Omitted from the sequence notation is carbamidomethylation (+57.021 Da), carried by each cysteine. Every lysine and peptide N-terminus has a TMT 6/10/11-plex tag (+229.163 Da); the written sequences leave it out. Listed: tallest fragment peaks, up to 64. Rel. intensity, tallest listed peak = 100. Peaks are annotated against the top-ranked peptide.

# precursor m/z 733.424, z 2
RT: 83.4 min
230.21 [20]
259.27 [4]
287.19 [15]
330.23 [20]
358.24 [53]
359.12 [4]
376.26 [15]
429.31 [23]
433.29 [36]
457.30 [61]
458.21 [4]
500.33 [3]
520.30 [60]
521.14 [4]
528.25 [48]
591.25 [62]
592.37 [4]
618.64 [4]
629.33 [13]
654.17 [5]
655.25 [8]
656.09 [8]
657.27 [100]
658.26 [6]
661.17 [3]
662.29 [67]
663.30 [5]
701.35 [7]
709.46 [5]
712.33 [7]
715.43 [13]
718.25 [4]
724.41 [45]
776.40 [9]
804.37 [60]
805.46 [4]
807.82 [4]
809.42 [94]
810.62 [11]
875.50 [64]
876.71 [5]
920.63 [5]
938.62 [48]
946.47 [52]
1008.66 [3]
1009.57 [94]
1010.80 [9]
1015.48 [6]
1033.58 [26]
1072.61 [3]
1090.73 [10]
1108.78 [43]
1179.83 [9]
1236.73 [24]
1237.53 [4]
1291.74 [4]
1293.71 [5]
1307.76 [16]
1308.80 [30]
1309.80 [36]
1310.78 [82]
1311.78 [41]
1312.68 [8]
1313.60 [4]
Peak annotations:
| m/z | ion |
|---|---|
| 376.26 | y1 |
| 433.29 | y2 |
| 520.30 | y3 |
| 591.25 | y4 |
| 662.29 | y5 |
| 809.42 | y6 |
| 938.62 | y7 |
| 1009.57 | y8 |
| 1108.78 | y9 |
| 1179.83 | y10 |
| 287.19 | b1 |
| 358.24 | b2 |
| 457.30 | b3 |
| 528.25 | b4 |
| 657.27 | b5 |
| 804.37 | b6 |
| 875.50 | b7 |
| 946.47 | b8 |
| 1033.58 | b9 |
| 920.63 | y7-H2O |
| 1015.48 | b9-H2O |
| 1072.61 | b10-H2O |
| 259.27 | a1 |
| 330.23 | a2 |
| 429.31 | a3 |
| 500.33 | a4 |
| 629.33 | a5 |
| 776.40 | a6 |
| 1090.73 | b10 or y9-H2O |
| 724.41 | prec-H2O^2 |
| 359.12 | b2 M+1 |
| 458.21 | b3 M+1 |
| 521.14 | y3 M+1 |
| 592.37 | y4 M+1 |
| 658.26 | b5 M+1 |
| 663.30 | y5 M+1 |
| 805.46 | b6 M+1 |
Top candidate: GAVAQ(+0.98)FAASGK [99%]
Cleavages seen: 10 of 10
Residues whose order the peaks leave open: none

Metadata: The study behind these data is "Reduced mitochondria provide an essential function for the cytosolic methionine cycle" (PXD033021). The origin of the sample is Paratrimastix pyriformis. Recorded for this sample: material: cells; tmt channels: differential centrifugation subcellular fractions (LOPIT). The enzyme used for digestion was trypsin. Instrument used: Orbitrap Fusion. Fragmentation used: CID. MS2 resolution: low (0.5 m/z tolerance).